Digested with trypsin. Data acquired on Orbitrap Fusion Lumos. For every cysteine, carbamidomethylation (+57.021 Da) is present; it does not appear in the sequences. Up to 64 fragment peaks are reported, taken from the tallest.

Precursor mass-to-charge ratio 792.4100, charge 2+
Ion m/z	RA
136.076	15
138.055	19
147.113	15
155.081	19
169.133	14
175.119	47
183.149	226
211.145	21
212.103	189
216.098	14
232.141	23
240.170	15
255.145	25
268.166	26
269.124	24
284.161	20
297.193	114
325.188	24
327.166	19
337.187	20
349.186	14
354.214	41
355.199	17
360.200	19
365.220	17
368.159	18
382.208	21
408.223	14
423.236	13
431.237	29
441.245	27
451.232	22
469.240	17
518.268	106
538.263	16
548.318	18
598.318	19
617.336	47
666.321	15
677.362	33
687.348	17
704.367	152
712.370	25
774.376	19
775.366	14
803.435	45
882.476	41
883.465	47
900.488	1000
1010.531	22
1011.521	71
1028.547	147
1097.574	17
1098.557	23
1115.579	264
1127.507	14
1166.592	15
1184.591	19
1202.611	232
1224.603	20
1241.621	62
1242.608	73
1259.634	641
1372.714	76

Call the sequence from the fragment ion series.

Precursor: m/z 792.4100; charge: 2+; neutral mass: 1582.805 Da.

y-ion ladder, read starting at the C-terminus, from H2O plus a proton (19.018):
y1 175.119: +156.101 = R
y2 232.141: +57.022 = G
y3 360.200: +128.059 = Q
y4 431.237: +71.037 = A
y5 518.268: +87.031 = S
y6 617.336: +99.068 = V
y7 704.367: +87.031 = S
y8 803.435: +99.068 = V
y9 900.488: +97.053 = P
y10 1028.547: +128.059 = Q
y11 1115.579: +87.032 = S
y12 1202.611: +87.032 = S
y13 1259.634: +57.023 = G
y14 1372.714: +113.080 = L/I
Last y ion to whole peptide (MH+): 211.10 = a gap that fits N + P (order open)

b ladder (N-terminus first), start = proton (1.007):
b 212.103: +211.096 = a gap that fits N + P (order open)
b 325.188: +113.085 = L/I
b 382.208: +57.020 = G
b 469.240: +87.032 = S

Putting the steps together: [211.096 Da]LGSSQPVSVSAQGR. This is not a full sequence. Mass does not tell L from I, so L stands for either.

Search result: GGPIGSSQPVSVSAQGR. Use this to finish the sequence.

Gap 211.096 -> GGP (211.096)
Whole peptide: calculated 1582.806 Da, measured 1582.805.

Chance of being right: 0.99
Matched peaks: 175.119 = y1, 232.141 = y2, 360.200 = y3, 431.237 = y4, 518.268 = y5, 617.336 = y6, 704.367 = y7, 803.435 = y8, 900.488 = y9, 1028.547 = y10, 1115.579 = y11, 1202.611 = y12, 1259.634 = y13, 1372.714 = y14, 212.103 = b3, 325.188 = b4, 382.208 = b5, 469.240 = b6, 687.348 = y7-NH3, 882.476 = y9-H2O, 883.465 = y9-NH3, 1010.531 = y10-H2O, 1011.521 = y10-NH3, 1097.574 = y11-H2O, 1098.557 = y11-NH3, 1184.591 = y12-H2O, 1241.621 = y13-H2O, 1242.608 = y13-NH3, 451.232 = b6-H2O, 538.263 = b7-H2O, 666.321 = b8-H2O, 297.193 = a4, 354.214 = a5, 441.245 = a6, 155.081 = int. GP, 183.149 = int. PI-CO, 211.145 = int. PI, 216.098 = int. SQ, 268.166 = int. GPI, 284.161 = int. PVS, 355.199 = int. PIGS